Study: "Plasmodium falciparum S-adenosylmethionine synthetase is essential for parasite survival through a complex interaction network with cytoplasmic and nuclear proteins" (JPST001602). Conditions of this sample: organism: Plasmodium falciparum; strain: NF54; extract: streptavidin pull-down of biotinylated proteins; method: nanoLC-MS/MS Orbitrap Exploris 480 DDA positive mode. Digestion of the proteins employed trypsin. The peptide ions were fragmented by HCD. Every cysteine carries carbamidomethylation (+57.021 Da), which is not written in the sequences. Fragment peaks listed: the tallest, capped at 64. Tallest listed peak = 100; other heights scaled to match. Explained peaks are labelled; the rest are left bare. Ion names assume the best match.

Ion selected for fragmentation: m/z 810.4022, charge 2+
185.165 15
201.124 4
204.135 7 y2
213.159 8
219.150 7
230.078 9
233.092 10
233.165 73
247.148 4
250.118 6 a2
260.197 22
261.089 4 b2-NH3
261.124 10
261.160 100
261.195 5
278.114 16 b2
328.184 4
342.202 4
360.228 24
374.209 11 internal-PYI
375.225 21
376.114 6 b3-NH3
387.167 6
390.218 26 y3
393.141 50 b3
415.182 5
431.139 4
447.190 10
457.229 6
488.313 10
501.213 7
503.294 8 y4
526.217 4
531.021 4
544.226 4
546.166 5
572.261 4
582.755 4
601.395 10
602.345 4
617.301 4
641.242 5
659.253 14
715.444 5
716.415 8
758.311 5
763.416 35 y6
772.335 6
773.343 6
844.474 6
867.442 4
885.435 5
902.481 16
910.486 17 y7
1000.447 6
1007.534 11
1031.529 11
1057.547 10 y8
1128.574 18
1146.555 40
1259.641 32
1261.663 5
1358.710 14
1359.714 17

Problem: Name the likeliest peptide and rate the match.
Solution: YNDVAFFPYIWGK
Reliability: very strong, 99%
Probably mixed in: LFVLDEADDLIDIK, charge 2, m/z 809.94; its peaks: y2 (260.197); b2 (261.160); b3 (360.228); y3 (375.225); y5 (601.395); y8 (902.481); y9 (1031.529); y10 (1146.555); y11 (1259.641); y12 (1358.710)